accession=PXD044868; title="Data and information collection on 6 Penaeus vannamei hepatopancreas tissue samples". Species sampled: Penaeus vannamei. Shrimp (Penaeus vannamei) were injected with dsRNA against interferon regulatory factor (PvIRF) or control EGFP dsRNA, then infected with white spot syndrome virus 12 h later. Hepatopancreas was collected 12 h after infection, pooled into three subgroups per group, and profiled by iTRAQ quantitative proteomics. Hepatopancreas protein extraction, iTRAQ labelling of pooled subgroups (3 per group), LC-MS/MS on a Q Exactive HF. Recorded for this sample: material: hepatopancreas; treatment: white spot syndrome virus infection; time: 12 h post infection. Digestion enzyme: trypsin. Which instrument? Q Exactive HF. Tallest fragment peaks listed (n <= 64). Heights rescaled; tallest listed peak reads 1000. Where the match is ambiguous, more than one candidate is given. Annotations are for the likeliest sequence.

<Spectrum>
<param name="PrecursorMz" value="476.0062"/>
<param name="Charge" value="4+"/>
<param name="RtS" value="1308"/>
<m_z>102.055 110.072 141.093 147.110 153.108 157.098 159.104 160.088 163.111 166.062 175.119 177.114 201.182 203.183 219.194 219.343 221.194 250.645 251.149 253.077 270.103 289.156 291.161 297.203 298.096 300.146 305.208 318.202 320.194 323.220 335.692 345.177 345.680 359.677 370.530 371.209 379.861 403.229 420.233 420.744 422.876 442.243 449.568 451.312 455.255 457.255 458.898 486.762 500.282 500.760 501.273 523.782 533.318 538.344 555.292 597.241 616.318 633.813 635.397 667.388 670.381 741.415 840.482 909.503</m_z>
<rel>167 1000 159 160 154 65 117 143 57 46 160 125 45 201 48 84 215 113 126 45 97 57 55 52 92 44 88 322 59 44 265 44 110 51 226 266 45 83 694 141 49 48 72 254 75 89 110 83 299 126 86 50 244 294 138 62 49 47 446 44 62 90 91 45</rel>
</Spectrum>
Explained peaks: y1 +K[iTRAQ8plex] at 451.312; y2 +S at 538.344; y3 +P at 635.397; y3 2+ at 318.202; y8 2+ at 616.318; b1 +[iTRAQ8plex]-D at 420.233; b2 +L at 533.318; b3 +H at 670.381; b3 2+ at 335.692; b4 +A at 741.415; b4 2+ at 371.209; b5 +V at 840.482; b5 2+ at 420.744; b6 2+ +C[Carbamidomethyl] at 500.760; b7 3+ +H at 379.861; b8 2+ +E at 633.813; b8 3+ at 422.876; y5-H2O 2+ at 442.243; internal LH at 251.149; internal C[Carbamidomethyl]H at 298.096; imm(E) at 102.055; imm(H) at 110.072; tag ion at 305.208
Candidates:
- [iTRAQ8plex]-DLHAVC[Carbamidomethyl]HEPSK[iTRAQ8plex], confident
Mods: an iTRAQ 8-plex tag on the N-terminus, carbamidomethylation on C6 and an iTRAQ 8-plex tag on K11 | Elemental formula: C68[13C]14H133N23[15N]2O24S | Intensity explained: 56% | Bond coverage: 10 of 10 | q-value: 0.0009 | Source protein: Protein containing Polysaccharide lyase family 8, central (C7M84_023750, A0A423U2Y7) | Order not shown by the fragments: none